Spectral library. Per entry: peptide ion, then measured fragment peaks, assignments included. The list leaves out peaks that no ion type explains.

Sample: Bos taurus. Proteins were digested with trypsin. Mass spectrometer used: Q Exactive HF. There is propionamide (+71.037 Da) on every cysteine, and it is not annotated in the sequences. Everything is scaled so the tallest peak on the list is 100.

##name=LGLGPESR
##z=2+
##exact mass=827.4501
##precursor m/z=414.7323
   peak_mz     I(rel)        ion
--------------------------------
    60.045          4 immonium S
    70.066         11 immonium P
    84.045          3 immonium E-H2O
    86.097        100 immonium L/I
   102.055          2 immonium E
   143.118          7         a2
   155.081          2    int(GP)
   171.112         14         b2
   175.119          2         y1
   228.134          3   int(GLG)
   244.626         14       y4^2
   262.150          7         y2
   273.137          3       y5^2
   329.680          3       y6^2
   349.184          2   y7-H2O^2
   488.245         15         y4
   545.267         26         y5
   658.352          6         y6
   715.370         10         y7
Probability: 99%

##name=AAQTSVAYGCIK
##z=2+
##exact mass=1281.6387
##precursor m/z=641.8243
   peak_mz     I(rel)        ion
--------------------------------
   101.071         79 immonium Q
   115.086         34         a2
   129.102        100     y1-H2O
   130.086         38     y1-NH3
   136.076         25 immonium Y
   143.081         35         b2
   147.113         55         y1
   260.196         16         y2
   271.140         32         b3
   354.175         26     b4-H2O
   491.263         32         y4
   561.782         30  y10-H2O^2
   654.323         50         y5
   725.364         58         y6
   911.464         53         y8
  1012.503         61         y9
Probability: 99%

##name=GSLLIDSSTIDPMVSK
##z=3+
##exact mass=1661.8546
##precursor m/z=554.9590
   peak_mz     I(rel)        ion
--------------------------------
   129.102         24     y1-H2O
   130.086         14     y1-NH3
   147.113         29         y1
   234.144         21         y2
   240.134         39     b3-H2O
   258.146         33         b3
   281.155         17       y5^2
   328.168         12   int(PMV)
   343.232         11         a4
   344.127         13   int(DPM)
   371.227         14         b4
   415.196          8  int(PMVS)
   561.305        100         y5
   676.326         33         y6
   773.409          8         b8
   789.413         20         y7
   890.453         11         y8
Probability: 99%

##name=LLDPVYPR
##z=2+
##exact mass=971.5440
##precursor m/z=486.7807
   peak_mz     I(rel)        ion
--------------------------------
    70.066         10 immonium P
    72.081         38 immonium V
    86.097        100 immonium L/I
   136.076          2 immonium Y
   169.133          4 int(PV-CO)
   175.118          4         y1
   185.091          2 int(DP-CO)
   197.129          4    int(PV)
   199.180         52         a2
   201.123         19 int(LD-CO)
   213.086          2    int(DP)
   227.175         17         b2
   229.118          3    int(LD)
   255.145          6     y2-NH3
   272.171          6         y2
   312.156          3   int(DPV)
   316.181         13       y5^2
   342.202          7         b3
   373.695          2       y6^2
   435.235          8         y3
   517.276          2     y4-NH3
   534.302          6         y4
   631.354         57         y5
   746.380         13         y6
Probability: 99%

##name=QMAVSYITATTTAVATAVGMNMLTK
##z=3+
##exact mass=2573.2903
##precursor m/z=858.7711
   peak_mz     I(rel)        ion
--------------------------------
   215.140          9    int(IT)
   232.111         11         a2
   248.160         24         y2
   260.106         20         b2
   314.116         13     b3-NH3
   331.143         21         b3
   361.246         12         y3
   413.184         21     b4-NH3
   430.211         16         b4
   465.231         12  int(SYIT)
   474.235         19   y9-NH3^2
   492.282         12         y4
   500.219          8     b5-NH3
   524.758         15  y10-NH3^2
   606.327         13         y5
   737.371         27         y6
   775.381         10     b7-H2O
   793.386          8         b7
   794.390        100         y7
   893.456         71         y8
   947.466          9     b9-H2O
   964.493         37         y9
   965.481         18         b9
  1065.540         50        y10
  1119.560         10    y11-NH3
  1136.578         37        y11
  1235.655         25        y12
  1321.639         10    b13-H2O
  1322.620          8    b13-NH3
  1407.721          7        y14
Probability: 99%